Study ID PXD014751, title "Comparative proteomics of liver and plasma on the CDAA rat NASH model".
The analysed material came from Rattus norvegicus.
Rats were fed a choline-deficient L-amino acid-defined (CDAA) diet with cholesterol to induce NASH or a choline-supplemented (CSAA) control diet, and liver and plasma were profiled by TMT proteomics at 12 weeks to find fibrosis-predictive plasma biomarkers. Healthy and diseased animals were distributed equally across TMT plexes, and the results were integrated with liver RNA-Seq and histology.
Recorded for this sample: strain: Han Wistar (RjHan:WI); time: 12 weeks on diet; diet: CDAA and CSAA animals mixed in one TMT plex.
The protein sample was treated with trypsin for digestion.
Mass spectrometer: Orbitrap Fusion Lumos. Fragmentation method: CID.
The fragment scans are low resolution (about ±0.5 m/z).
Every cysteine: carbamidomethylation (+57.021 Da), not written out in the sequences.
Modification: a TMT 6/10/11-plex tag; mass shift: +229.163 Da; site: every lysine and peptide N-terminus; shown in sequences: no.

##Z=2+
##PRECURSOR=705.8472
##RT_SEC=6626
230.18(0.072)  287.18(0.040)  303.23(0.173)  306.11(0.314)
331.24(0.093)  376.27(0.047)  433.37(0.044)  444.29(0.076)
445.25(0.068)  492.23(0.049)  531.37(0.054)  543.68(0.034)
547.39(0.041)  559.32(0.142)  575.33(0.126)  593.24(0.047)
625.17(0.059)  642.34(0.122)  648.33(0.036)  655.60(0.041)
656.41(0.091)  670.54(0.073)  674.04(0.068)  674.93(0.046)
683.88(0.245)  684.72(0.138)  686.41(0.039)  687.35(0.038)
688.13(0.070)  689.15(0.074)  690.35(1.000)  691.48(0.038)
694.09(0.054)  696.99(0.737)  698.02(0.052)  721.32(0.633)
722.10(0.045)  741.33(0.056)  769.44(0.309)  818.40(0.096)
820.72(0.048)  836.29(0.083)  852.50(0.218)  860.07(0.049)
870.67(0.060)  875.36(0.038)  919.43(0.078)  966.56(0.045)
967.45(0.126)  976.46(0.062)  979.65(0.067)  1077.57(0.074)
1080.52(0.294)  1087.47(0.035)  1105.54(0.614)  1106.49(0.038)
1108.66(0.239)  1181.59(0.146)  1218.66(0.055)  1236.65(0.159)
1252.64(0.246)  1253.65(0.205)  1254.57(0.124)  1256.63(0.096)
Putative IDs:
1. TLMDQTGEMR, 0.99
PTMs: only the fixed ones
Elemental formula: C54[13C]4H100N15[15N]O20S2
Monoisotopic mass: 1409.6846 Da
Mass error: -3.3 ppm
Intensity explained: 57%
From protein: Glycine N-acyltransferase (Glyat, Q5PQT3)
Fragment ions:
| m/z | ion |
|---|---|
| 306.11 | y2 +MR |
| 492.23 | y4 +GE |
| 593.24 | y5 +T |
| 721.32 | y6 +Q |
| 836.29 | y7 +D |
| 967.45 | y8 +M |
| 1080.52 | y9 +L |
| 331.24 | b1 +T |
| 444.29 | b2 +L |
| 575.33 | b3 +M |
| 690.35 | b4 +D |
| 818.40 | b5 +Q |
| 919.43 | b6 +T |
| 976.46 | b7 +G |
| 1105.54 | b8 +E |
| 1236.65 | b9 +M |
| 1087.47 | b8-H2O |
| 1218.66 | b9-H2O |
| 303.23 | a1 |
| 547.39 | a3 |
| 1077.57 | a8 |
| 696.99 | parent-H2O^2 |
| 691.48 | b4 iso1 |
| 1106.49 | b8 iso1 |